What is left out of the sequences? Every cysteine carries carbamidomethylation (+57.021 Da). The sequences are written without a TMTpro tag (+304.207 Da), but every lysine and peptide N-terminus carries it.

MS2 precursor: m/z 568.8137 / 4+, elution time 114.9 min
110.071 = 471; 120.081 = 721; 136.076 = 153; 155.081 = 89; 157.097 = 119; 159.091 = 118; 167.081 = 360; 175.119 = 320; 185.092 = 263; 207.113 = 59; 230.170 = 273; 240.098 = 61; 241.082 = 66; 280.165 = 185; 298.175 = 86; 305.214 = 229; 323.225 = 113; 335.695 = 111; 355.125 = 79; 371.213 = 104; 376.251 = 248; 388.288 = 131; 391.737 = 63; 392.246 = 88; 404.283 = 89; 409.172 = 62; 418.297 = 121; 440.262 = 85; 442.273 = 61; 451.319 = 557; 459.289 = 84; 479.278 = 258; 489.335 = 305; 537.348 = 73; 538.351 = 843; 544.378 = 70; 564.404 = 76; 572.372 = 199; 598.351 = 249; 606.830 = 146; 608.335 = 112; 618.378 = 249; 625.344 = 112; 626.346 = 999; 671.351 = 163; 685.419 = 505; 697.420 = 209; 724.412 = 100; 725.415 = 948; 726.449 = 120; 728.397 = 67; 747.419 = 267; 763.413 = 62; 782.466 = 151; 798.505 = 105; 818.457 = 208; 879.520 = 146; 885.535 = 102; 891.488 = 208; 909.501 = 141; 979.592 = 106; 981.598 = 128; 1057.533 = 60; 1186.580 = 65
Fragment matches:
175.12: y1
606.83: y7++
671.35: y8++
763.41: y10++
376.25: b1
489.34: b2
618.38: b3
747.42: b4
818.46: b5
782.47: b9++
120.08: F immonium
305.21: cleaved tag
Proposed sequence: ALEEALEAKEEFER
Probability: 99%
Formula: C88[13C]14H164N20[15N]4O33; Matched intensity: 23%; Cleavages seen: 9 of 13; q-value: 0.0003; Protein match: Myosin-10 (MYH10, P35580); Protein positions: 1491-1504; Protein's organism: Homo sapiens
Apparently also in the isolation window: SSFVPSLFSK, charge 3, m/z 569.67; its peaks: y1 451.32, b2 479.28, y2 538.35, b3 626.35, y3 685.42, b4 725.42, y4 798.51, y5 885.54, b6 909.50

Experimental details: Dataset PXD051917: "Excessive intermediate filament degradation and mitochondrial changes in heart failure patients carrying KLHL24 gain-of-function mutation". Species sampled: Homo sapiens. Protease for the digest: trypsin. Spectra were recorded on Orbitrap Exploris 480 using HCD fragmentation.